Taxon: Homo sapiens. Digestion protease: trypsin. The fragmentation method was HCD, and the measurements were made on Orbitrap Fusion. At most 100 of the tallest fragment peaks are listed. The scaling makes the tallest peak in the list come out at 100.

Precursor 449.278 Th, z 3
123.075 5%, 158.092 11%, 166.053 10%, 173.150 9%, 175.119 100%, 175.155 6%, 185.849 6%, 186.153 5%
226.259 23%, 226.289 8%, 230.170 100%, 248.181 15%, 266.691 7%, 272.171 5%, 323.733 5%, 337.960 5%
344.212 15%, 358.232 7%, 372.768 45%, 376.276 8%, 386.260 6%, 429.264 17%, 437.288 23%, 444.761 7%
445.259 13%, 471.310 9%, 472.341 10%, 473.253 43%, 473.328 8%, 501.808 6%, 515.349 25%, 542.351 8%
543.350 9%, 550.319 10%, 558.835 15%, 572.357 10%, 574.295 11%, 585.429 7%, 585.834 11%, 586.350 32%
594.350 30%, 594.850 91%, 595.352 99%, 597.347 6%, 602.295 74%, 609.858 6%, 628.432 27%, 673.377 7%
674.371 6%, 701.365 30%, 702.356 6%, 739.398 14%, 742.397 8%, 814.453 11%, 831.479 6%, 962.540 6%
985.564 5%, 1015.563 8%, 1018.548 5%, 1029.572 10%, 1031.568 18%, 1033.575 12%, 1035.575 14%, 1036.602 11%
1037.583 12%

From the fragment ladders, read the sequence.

The precursor at m/z 449.278 with charge 3+ has a neutral mass of 1344.812 Da.

b series from the N-terminal end, starting value H+ (1.007):
b1 344.212: +343.205 = N with the terminal +229.16
b2 473.253: +129.041 = E
b3 602.295: +129.042 = E
b4 701.365: +99.070 = V
b5 814.453: +113.088 = L/I
Difference between MH+ less water and the last b ion: 513.36 = a mass that would fit K(+229.16) + R

So far the sequence reads (+229.16)-NEEVL[513.36], with masses in place of the unread parts. Each L may be isoleucine.

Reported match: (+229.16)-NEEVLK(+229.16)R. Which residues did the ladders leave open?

The gap of 513.36 is K(+229.16)R, calculated 513.359.
Calculated mass 1344.813 Da; observed 1344.812 Da.

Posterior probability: 99%
Matched peaks:
m/z 175.119: y1+
m/z 266.691: y2++
m/z 372.768: y4++
m/z 437.288: y5++
m/z 501.808: y6++
m/z 344.212: b1+
m/z 473.253: b2+
m/z 602.295: b3+
m/z 701.365: b4+
m/z 814.453: b5+
m/z 158.092: y1-NH3+
m/z 515.349: y2-NH3+
m/z 628.432: y3-NH3+
m/z 445.259: a2+
m/z 230.170: cleaved tag